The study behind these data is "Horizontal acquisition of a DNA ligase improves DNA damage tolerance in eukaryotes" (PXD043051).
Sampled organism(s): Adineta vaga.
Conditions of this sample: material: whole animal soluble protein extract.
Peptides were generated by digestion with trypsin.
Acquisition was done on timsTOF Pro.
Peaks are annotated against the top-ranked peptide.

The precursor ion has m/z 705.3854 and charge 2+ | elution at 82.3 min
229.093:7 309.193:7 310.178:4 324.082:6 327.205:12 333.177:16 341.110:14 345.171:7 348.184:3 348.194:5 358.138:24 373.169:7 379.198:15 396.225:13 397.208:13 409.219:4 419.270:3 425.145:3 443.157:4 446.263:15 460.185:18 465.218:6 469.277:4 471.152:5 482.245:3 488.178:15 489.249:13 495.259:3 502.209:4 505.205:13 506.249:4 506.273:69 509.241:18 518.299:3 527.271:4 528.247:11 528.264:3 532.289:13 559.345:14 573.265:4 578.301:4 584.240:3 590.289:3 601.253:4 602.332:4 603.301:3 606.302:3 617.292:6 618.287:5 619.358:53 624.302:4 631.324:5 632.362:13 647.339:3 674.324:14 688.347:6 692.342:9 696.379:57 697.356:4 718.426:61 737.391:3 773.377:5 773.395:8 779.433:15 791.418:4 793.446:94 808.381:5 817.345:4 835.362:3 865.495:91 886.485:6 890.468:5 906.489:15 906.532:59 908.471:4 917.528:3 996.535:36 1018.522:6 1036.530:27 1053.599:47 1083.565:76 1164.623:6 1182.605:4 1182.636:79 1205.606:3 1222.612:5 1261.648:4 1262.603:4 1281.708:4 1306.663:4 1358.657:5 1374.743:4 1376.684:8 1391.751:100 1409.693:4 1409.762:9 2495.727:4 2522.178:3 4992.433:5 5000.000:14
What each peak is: 409.219: y3; 506.273: y4; 619.358: y5; 718.426: y6; 865.495: y7; 996.535: y8; 1083.565: y9; 1182.636: y10; 1281.708: y11; 327.205: b3; 692.342: b6; 791.418: b7; 489.249: y4-NH3; 602.332: y5-NH3; 1164.623: y10-H2O; 309.193: b3-H2O; 310.178: b3-NH3; 396.225: b4-H2O; 397.208: b4-NH3; 527.271: b5-H2O; 528.247: b5-NH3; 773.395: b7-H2O; 886.485: b8-H2O; 696.379: p-H2O++; 1409.762: p; 465.218: int(VSMF)
Sequence: QVVSMFVLPSFR 0.99
Elemental formula: C66H104N16O16S
Mass error: +1.8 ppm
Backbone bonds with an ion: 9 of 11
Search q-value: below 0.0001
Protein match: Uncharacterized protein (EDS130_LOCUS39966, A0A814C8A4)
Precursor neutral mass: 1408.756 Da
Stretches of unproven order: S10-R12